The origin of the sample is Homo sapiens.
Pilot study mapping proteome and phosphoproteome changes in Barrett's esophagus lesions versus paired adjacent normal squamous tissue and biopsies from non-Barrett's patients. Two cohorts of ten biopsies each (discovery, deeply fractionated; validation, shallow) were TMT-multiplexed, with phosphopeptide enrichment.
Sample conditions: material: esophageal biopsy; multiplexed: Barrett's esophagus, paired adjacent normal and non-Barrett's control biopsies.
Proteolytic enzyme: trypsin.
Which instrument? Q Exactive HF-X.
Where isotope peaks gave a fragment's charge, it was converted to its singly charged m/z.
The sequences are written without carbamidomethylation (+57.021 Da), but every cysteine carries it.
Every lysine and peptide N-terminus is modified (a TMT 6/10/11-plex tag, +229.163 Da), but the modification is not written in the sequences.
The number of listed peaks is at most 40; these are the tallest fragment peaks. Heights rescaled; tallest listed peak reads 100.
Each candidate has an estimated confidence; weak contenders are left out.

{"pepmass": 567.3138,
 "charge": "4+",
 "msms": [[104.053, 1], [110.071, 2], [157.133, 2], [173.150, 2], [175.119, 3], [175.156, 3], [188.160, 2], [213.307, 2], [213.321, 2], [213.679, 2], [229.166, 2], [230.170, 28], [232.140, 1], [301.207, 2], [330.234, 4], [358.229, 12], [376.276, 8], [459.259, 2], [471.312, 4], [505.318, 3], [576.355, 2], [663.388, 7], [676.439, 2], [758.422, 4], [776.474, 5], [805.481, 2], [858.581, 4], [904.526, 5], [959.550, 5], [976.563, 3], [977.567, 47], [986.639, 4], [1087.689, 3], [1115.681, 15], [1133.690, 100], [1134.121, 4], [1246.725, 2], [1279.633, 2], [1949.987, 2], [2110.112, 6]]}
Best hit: ALSKQEMASASSSQR[Methyl]GR [very low]
Precursor neutral mass: 2265.226 Da
Annotated peaks: 230.170 (intact tag), 1115.681 (b6), 986.639 (b5), 858.581 (b4), 175.119 (y1), 1087.689 (a6), 1246.725 (b7), 301.207 (b1), 104.053 (Imm-M), 232.140 (y2)